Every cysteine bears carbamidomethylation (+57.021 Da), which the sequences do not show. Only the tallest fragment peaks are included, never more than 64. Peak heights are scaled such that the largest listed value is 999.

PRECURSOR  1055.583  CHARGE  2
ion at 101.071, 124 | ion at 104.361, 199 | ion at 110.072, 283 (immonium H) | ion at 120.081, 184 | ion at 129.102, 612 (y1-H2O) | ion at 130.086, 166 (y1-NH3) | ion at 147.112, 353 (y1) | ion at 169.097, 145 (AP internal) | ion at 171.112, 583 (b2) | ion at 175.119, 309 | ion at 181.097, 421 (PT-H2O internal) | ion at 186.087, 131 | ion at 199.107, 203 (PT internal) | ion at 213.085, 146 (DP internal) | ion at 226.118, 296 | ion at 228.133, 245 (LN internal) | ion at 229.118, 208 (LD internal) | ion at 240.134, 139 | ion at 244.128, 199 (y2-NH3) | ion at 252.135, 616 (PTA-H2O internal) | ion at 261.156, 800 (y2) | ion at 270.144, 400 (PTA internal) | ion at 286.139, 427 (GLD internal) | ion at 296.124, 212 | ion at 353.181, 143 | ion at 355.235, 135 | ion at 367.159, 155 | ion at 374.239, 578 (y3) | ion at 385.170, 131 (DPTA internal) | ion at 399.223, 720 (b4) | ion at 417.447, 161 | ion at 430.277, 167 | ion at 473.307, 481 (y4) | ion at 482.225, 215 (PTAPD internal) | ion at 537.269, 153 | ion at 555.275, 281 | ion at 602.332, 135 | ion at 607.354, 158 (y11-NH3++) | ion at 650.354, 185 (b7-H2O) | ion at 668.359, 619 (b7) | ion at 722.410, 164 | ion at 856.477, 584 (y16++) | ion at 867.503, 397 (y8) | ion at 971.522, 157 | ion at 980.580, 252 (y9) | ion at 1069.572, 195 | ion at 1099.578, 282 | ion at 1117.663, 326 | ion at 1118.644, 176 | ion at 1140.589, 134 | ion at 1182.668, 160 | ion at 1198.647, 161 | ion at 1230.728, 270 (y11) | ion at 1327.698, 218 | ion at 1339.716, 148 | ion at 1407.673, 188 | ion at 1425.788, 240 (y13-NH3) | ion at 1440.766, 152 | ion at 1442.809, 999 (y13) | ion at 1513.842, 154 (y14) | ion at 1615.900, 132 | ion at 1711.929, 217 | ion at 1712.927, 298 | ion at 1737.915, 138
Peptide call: LGLDPTAPDIHLGHTVVLNK
Estimated probability: 98%
Modifications: none
Calculated monoisotopic mass: 2109.1582 Da
Share of listed intensity explained: 66%
Bonds covered: 11 of 19
Neutral mass: 2109.151 Da
Residues the ladder does not order: L1-G2, L3-D4, P5-T6, P8-D9, I10-H11, G13-V16

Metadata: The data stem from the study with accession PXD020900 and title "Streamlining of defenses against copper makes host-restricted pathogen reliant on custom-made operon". The biological source of the sample is Bordetella bronchiseptica. Sample conditions: material: cells; medium: Stainer-Scholte medium. The digest was prepared with trypsin. Acquisition was done on Q Exactive.